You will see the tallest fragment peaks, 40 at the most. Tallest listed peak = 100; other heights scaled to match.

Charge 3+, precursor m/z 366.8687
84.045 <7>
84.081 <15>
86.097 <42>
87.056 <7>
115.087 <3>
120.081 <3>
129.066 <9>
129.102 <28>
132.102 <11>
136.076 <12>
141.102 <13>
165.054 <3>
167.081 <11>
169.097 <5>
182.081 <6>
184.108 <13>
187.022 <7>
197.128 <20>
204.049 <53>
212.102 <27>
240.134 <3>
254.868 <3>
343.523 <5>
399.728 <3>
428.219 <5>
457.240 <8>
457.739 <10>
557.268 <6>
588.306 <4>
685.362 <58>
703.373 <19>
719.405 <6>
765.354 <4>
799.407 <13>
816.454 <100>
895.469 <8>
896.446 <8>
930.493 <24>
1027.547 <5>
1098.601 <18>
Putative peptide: APNPSRSEKL [confident, 99%]
Molecular formula: C46H79N15O16; Bond coverage: 5 of 9; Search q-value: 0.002; Protein: Coiled-coil domain-containing protein 18 (CCDC18, Q5T9S5)
Interpreted peaks: 132.102 (y1), 719.405 (y6), 816.454 (y7), 930.493 (y8), 1027.547 (y9), 169.097 (b2), 399.728 (y7-H2O++), 457.240 (y8-NH3++), 141.102 (a2), 557.268 (int(PSRSE)), 685.362 (int(PSRSEK)), 84.045 (Imm-E-H2O), 84.081 (Imm-K-NH3), 86.097 (Imm-L/I), 87.056 (Imm-N)

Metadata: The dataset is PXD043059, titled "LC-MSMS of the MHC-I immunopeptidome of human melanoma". The sample derives from Homo sapiens. Take into account that no protease digestion was applied to these peptides. Data acquired on orbitrap.